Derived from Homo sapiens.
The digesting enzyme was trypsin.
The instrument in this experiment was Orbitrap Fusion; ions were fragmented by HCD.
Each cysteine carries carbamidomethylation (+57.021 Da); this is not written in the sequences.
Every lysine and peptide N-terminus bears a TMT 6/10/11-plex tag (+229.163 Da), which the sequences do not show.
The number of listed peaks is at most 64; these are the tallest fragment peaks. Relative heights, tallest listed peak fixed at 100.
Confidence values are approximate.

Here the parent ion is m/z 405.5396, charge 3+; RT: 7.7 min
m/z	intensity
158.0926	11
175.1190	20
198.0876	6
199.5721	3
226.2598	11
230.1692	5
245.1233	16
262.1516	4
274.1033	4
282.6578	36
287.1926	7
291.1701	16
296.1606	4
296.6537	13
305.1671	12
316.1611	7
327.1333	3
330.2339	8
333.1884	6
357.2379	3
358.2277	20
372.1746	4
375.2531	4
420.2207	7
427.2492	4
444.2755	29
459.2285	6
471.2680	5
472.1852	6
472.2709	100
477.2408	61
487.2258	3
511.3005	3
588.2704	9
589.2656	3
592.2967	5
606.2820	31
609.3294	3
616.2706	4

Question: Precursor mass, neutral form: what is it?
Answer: The m/z less the proton mass (1.00728), all multiplied by 3, is 1213.597 Da.

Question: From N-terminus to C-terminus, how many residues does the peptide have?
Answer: It contains 10 residues.

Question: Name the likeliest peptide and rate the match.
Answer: GANHEGSASR
Assignment confidence: very high

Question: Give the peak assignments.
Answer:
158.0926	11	y1-NH3+
175.1190	20	y1+
198.0876	6	n/a
199.5721	3	n/a
226.2598	11	n/a
230.1692	5	tag ion
245.1233	16	y2-NH3+
262.1516	4	y2+
274.1033	4	internal-EGS
282.6578	36	n/a
287.1926	7	b1+
291.1701	16	n/a
296.1606	4	b4-H2O++
296.6537	13	b4-NH3++
305.1671	12	b4++
316.1611	7	y3-NH3+
327.1333	3	n/a
330.2339	8	a2+
333.1884	6	y3+
357.2379	3	n/a
358.2277	20	b2+
372.1746	4	y7++
375.2531	4	n/a
420.2207	7	y4+
427.2492	4	n/a
444.2755	29	a3+
459.2285	6	y5-H2O+
471.2680	5	n/a
472.1852	6	n/a
472.2709	100	b3+
477.2408	61	y5+
487.2258	3	n/a
511.3005	3	n/a
588.2704	9	y6-H2O+
589.2656	3	n/a
592.2967	5	b4-NH3+
606.2820	31	y6+
609.3294	3	b4+
616.2706	4	n/a

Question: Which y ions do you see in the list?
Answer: y1, y2, y3, y4, y5, y6 and y7.

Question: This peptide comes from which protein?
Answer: Zinc transporter ZIP1 (SLC39A1, Q9NY26), residues 56 to 65.